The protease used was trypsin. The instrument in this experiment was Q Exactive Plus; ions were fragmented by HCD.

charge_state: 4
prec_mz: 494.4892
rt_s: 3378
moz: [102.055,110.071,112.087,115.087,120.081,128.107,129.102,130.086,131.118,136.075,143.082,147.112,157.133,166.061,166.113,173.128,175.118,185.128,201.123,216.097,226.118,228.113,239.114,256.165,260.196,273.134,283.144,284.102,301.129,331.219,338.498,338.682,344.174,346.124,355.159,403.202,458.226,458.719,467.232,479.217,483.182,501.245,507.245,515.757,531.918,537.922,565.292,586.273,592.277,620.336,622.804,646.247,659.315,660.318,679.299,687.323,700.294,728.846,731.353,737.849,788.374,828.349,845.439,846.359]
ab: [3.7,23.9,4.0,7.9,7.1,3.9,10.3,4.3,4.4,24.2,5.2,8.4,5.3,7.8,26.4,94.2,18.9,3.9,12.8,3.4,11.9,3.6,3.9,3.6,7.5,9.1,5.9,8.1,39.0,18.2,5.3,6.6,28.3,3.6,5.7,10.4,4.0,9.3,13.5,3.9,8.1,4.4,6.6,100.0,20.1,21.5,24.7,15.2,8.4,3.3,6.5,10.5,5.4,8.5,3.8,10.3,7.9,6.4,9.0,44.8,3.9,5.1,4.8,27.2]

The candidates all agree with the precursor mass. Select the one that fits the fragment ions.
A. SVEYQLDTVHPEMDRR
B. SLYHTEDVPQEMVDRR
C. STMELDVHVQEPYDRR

Answer: B, SLYHTEDVPQEMVDRR.

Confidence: very high, 99%
Peak annotations: immonium E 102.055, immonium H 110.071, immonium R-NH3 112.087, immonium Y 136.075, y2 2+ 166.113, a2 173.128, y1 175.118, b2 201.123, int. PQ 226.118, int. HT 239.114, int. YH-CO 273.134, int. YH 301.129, y2 331.219, y5 2+ 338.682, y8 3+ 344.174, int. TED 346.124, int. PQE 355.159, y6 2+ 403.202, y7-H2O 2+ 458.226, y7-NH3 2+ 458.719, y7 2+ 467.232, int. HTED 483.182, b4 501.245, y8-NH3 2+ 507.245, y8 2+ 515.757, y13 3+ 537.922, y9 2+ 565.292, y14 3+ 592.277, y10 2+ 622.804, y11 2+ 687.323, int. PQEMVD 700.294, y12-H2O 2+ 728.846, y12 2+ 737.849, y6-NH3 788.374, b7-H2O 828.349, b7 846.359